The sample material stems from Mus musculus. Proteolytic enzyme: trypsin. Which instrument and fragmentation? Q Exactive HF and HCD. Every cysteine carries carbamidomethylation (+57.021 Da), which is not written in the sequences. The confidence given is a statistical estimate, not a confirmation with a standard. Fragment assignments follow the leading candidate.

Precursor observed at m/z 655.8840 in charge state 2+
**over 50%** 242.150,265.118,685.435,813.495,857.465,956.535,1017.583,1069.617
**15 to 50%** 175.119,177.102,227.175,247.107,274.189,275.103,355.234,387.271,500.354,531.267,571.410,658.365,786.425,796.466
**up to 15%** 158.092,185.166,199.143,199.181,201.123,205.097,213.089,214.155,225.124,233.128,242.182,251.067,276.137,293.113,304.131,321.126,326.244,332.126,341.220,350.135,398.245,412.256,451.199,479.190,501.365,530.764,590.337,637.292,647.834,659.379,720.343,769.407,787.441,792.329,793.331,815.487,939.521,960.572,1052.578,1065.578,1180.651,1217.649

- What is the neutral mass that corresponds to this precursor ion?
  By the relation M = (m/z − 1.00728) × 2, M is 1309.753 Da.

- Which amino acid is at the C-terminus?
  Arginine [R].

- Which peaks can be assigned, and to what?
  175.119 (y1), 658.365 (y5), 786.425 (y6), 857.465 (y7), 956.535 (y8), 1069.617 (y9), 242.150 (b2), 355.234 (b3), 158.092 (y1-NH3), 769.407 (y6-NH3), 1180.651 (y10-NH3), 590.337 (y10-H2O^2), 225.124 (b2-NH3), 214.155 (a2), 341.220 (internal QLV), 412.256 (internal QLVA)

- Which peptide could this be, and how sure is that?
  IQLVAQSPWLR (confidence 99%)